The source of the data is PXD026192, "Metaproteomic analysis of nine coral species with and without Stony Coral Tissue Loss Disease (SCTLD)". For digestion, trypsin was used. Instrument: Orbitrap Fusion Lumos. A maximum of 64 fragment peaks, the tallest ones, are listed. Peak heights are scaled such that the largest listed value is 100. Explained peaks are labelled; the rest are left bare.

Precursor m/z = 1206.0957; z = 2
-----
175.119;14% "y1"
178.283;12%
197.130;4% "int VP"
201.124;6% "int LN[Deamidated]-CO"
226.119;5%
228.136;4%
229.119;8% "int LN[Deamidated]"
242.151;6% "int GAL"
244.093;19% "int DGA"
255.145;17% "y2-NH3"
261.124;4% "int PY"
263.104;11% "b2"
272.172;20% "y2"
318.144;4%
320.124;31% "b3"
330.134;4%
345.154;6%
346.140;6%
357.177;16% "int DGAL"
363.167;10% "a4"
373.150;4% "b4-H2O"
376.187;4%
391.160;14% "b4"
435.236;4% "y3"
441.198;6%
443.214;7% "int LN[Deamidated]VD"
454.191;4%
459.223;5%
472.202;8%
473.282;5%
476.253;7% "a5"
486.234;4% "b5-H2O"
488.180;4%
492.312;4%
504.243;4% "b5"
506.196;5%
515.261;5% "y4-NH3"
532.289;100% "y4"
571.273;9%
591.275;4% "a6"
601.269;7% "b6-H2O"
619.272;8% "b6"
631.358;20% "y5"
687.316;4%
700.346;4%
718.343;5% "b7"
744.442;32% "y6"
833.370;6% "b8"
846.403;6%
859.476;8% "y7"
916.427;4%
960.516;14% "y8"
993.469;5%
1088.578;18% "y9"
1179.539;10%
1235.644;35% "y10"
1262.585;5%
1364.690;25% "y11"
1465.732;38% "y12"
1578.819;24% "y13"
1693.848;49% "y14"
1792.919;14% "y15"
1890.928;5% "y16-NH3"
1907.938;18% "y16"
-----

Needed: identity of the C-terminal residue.
R, arginine.

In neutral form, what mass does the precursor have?
Taking the proton mass 1.00728 off the m/z and then multiplying by 2 gives 2410.177 Da.

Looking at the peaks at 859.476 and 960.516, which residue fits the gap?
The two peaks differ by 101.040; this matches threonine (T), residue mass 101.048.

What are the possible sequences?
{"FDGALN[Deamidated]VDLTEFQTN[Deamidated]LVPYPR": "99%"}